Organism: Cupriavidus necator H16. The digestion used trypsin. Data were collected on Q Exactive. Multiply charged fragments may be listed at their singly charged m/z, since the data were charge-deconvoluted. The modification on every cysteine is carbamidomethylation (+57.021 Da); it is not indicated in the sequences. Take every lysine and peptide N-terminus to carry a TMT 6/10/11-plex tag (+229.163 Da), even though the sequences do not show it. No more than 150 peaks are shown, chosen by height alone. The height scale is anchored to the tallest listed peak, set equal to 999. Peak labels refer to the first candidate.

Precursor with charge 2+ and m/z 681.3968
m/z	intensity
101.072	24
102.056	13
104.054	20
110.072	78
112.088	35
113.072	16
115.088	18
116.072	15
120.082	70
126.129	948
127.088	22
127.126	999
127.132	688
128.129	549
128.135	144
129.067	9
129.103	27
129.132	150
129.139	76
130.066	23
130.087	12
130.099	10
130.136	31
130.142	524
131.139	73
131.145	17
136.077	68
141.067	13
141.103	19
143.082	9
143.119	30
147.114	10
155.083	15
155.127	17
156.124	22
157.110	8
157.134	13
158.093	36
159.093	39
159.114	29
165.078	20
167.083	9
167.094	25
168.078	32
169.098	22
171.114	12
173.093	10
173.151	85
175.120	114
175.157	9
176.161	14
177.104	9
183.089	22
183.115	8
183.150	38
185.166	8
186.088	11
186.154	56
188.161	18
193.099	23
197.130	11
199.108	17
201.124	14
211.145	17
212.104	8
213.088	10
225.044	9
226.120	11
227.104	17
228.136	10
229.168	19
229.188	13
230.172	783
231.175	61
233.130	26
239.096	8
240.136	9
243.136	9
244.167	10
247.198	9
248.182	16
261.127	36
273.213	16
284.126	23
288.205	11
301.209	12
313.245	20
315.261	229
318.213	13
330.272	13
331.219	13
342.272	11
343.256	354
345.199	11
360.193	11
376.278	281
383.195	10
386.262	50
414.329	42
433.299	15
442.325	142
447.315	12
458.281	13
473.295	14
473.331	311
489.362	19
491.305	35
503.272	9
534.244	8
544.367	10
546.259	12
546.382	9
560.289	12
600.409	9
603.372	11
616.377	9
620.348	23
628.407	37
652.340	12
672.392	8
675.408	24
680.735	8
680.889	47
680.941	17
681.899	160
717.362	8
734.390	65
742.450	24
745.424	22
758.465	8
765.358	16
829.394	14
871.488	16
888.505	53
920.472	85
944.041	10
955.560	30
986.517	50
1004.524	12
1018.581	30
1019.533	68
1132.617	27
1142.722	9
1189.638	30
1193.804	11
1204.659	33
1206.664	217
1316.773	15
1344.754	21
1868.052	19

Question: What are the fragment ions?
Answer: imm. E 102.056; reporter 126.129; reporter 127.126; reporter 127.132; reporter 128.129; reporter 128.135; reporter 129.132; reporter 129.139; reporter 130.136; reporter 130.142; reporter 131.139; reporter 131.145; imm. W 159.093; intact tag 230.172; intact tag isotope 231.175; a1 315.261; b1 343.256; y1 376.278; a2 414.329; b2 442.325; y2-H2O 473.295; y2 491.305; a3 600.409; y3 620.348; b3 628.407; prec-H2O++ 672.392; y4-NH3 717.362; y4 734.390; b4 742.450; b5 871.488; y5 920.472; b6 986.517; y6 1019.533

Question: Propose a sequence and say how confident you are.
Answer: LVWNEDK - firm, 99%